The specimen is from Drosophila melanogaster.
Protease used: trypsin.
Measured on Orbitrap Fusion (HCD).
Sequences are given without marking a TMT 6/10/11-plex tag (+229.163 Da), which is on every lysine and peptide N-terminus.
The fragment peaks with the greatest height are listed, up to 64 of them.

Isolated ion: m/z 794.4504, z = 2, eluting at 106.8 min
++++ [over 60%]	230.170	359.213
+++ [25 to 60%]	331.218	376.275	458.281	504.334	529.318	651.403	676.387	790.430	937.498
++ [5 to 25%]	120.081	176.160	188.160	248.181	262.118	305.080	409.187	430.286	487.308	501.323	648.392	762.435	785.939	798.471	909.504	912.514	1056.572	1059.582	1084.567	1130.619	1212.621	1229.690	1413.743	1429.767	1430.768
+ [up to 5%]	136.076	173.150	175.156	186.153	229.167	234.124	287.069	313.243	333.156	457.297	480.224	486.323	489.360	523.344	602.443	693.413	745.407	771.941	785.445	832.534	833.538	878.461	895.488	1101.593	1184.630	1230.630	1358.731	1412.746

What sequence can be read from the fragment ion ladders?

In neutral form, the 2+ precursor at m/z 794.4504 has a mass of 1586.886 Da.

For the y series, read from the C-terminus and start from water plus a proton (19.018):
y1 376.275: +357.257 = K(+229.16)
y2 504.334: +128.059 = Q
y3 651.403: +147.069 = F
y4 798.471: +147.068 = F
y5 912.514: +114.043 = N
y6 1059.582: +147.068 = F
y7 1130.619: +71.037 = A
y8 1229.690: +99.071 = V
Mass difference, last y ion to MH+: 358.20 = E with the terminal +229.16

b series | from N-terminus | start H+ (1.007):
b1 359.213: +358.206 = E with the terminal +229.16
b2 458.281: +99.068 = V
b3 529.318: +71.037 = A
b4 676.387: +147.069 = F
b5 790.430: +114.043 = N
b6 937.498: +147.068 = F
b7 1084.567: +147.069 = F
b8 1212.621: +128.054 = Q
Subtracting water and the last b ion from MH+: 357.26 = K(+229.16)

The matching sequence is EVAFNFFQK, which has a calculated mass of 1586.886 Da.

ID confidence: 99%
Matched peaks:
y1 376.28
y2 504.33
y3 651.40
y4 798.47
y5 912.51
y6 1059.58
y7 1130.62
y8 1229.69
b1 359.21
b2 458.28
b3 529.32
b4 676.39
b5 790.43
b6 937.50
b7 1084.57
b8 1212.62
y2-H2O 486.32
y2-NH3 487.31
y5-NH3 895.49
a1 331.22
a2 430.29
a3 501.32
a4 648.39
a5 762.44
a6 909.50
a7 1056.57
a8 1184.63
parent-H2O 2+ 785.45
parent-NH3 2+ 785.94
int FN-CO 234.12
int FN 262.12
int AFN 333.16
int FNF 409.19
int AFNF 480.22
imm. F 120.08
whole tag 230.17